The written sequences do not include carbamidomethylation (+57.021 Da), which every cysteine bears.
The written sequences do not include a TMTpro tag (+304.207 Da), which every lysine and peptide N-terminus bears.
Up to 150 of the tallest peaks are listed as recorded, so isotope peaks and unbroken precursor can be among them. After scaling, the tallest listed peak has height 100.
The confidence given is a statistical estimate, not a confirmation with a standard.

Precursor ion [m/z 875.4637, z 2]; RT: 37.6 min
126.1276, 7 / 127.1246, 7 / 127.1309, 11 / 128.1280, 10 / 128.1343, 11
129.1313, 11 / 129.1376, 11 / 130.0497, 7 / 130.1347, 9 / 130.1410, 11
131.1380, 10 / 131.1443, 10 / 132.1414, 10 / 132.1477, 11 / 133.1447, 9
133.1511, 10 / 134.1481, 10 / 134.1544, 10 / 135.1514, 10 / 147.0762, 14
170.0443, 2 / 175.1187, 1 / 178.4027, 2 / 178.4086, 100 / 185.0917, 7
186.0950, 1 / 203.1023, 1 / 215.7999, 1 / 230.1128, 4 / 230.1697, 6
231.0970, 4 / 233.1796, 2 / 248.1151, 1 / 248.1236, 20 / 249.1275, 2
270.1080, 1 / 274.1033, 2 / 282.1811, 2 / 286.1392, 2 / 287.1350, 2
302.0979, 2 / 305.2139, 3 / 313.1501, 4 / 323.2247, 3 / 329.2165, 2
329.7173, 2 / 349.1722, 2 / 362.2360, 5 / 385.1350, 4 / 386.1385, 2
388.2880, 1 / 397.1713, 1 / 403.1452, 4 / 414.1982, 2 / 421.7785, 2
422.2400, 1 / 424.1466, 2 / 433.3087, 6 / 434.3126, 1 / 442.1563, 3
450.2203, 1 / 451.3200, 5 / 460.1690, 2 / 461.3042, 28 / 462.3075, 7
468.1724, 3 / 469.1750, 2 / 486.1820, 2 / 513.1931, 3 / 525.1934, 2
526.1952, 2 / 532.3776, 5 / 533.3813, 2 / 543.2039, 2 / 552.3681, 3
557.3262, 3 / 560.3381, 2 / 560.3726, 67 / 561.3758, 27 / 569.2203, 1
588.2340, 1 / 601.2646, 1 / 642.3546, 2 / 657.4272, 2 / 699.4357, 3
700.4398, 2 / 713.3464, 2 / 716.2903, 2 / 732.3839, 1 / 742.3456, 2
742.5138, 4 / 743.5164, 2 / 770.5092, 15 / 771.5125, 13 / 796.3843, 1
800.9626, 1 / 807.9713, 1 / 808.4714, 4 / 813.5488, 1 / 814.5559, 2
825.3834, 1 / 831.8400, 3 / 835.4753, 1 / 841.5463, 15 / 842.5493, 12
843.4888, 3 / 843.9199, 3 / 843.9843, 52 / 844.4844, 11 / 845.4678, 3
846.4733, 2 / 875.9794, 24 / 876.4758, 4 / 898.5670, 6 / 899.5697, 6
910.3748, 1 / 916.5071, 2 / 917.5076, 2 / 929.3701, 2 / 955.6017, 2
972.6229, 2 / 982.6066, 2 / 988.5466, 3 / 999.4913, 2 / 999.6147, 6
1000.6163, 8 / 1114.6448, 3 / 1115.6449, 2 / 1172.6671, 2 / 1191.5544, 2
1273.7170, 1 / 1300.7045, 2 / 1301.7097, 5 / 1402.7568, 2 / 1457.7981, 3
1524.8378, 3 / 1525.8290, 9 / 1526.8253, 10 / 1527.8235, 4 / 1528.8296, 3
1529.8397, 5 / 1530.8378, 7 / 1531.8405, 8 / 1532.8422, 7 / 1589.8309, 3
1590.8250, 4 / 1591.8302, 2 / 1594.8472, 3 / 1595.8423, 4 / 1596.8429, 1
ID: GVVPLAGTDGETTTQ
Posterior probability: 99%
Other contenders: none
Formula: C68[13C]7H125N17[15N]2O28
Calculated mass: 1748.9117 Da
Precursor mass error: +0.7 ppm
Intensity explained: 52%
Cleavages seen: 13 of 14
Protein: Fructose-bisphosphate aldolase C (ALDOC, P09972)
Neutral mass: 1748.913 Da
Order taken from the database: G10-E11
Peak annotations: y1 147.0762 | y2 248.1236 | y3 349.1722 | y4 450.2203 | b1 362.2360 | b2 461.3042 | b3 560.3726 | b4 657.4272 | b5 770.5092 | b6 841.5463 | b7 898.5670 | b8 999.6147 | b9 1114.6448 | b11 1300.7045 | y2-18 230.1128 | y2-17 231.0970 | a2 433.3087 | a3 532.3776 | a5 742.5138 | a6 813.5488 | int. GTD 274.1033 | int. PLA 282.1811 | int. DGE 302.0979 | int. TDGE 403.1452 | whole tag 305.2139 | reporter ion 126.1276 | reporter ion 127.1246 | reporter ion 127.1309 | reporter ion 128.1280 | reporter ion 128.1343 | reporter ion 129.1313 | reporter ion 129.1376 | reporter ion 130.1347 | reporter ion 130.1410 | reporter ion 131.1380 | reporter ion 131.1443 | reporter ion 132.1414 | reporter ion 132.1477 | reporter ion 133.1447 | reporter ion 133.1511 | reporter ion 134.1481 | reporter ion 134.1544 | reporter ion 135.1514 | y2 13C 249.1275 | a2 13C 434.3126 | b2 13C 462.3075 | a3 13C 533.3813 | b3 13C 561.3758 | a5 13C 743.5164 | b5 13C 771.5125 | b6 13C 842.5493 | b7 13C 899.5697 | b9 13C 1115.6449

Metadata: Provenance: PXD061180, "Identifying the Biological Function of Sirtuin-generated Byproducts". Sample origin: Homo sapiens. Sample conditions: strain: HCT116; material: cell lysate; extract: soluble fraction after 48-58 °C heat gradient; multiplexed treatments: water control, O-acetyl-ADP-ribose, ADP-ribose, nicotinamide, NAD, AMP (1 mM each). The digesting enzyme was trypsin. Instrument = Orbitrap Fusion Lumos; fragmentation = HCD.